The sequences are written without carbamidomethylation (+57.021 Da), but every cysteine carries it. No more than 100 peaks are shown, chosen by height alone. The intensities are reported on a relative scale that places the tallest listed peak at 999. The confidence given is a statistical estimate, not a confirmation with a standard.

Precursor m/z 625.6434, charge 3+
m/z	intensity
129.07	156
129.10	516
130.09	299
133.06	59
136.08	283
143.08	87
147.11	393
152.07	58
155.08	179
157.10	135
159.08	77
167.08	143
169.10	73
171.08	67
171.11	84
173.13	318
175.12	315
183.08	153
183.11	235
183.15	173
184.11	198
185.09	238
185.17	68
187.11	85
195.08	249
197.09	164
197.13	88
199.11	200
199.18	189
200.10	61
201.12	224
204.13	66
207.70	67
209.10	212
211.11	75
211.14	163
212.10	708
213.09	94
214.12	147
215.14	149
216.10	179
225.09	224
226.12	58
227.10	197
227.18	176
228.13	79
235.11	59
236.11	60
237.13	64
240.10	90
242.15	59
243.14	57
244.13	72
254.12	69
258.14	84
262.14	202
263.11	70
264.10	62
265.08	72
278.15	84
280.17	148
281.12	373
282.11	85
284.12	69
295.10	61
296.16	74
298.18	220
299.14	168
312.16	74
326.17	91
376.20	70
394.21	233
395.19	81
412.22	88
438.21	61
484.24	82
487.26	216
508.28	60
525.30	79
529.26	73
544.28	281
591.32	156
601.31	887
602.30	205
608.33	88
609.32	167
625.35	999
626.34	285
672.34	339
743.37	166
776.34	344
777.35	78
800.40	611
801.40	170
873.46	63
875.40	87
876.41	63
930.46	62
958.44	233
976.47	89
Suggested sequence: PLTGDYEVTVGAAGGPGASR - confident, 99%
PTMs: none | Elemental formula: C80H127N23O29 | Bonds covered: 12 of 19 | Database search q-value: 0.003 | From protein: NAD(P)-binding domain-containing protein (A0A674H3V4) | Precursor neutral mass: 1873.908 Da | Stretches of unproven order: P1-L2, T3-D5, Y6-E7, P16-S19
Fragment matches: 136.08: immonium Y, 175.12: y1, 183.15: a2, 200.10: internal-GAA, 211.14: b2, 212.10: internal-GGP, 216.10: internal-GAS, 226.12: internal-PGA, 228.13: internal-VGA, 244.13: y5(2+), 258.14: internal-TVG, 484.24: b5, 487.26: y5, 544.28: y6, 601.31: y7, 602.30: y7 isotope, 672.34: y8, 743.37: y9, 776.34: b7, 777.35: b7 isotope, 800.40: y10, 801.40: y10 isotope, 875.40: b8, 958.44: b9-H2O, 976.47: b9

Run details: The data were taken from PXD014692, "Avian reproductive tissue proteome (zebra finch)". The sample comes from Taeniopygia guttata. Conditions of this sample: run type: fraction series; extract: RIPA buffer protein extract, SDS-PAGE in-gel tryptic digest. Proteins were subjected to digestion with trypsin. Data were collected with HCD fragmentation on Q Exactive.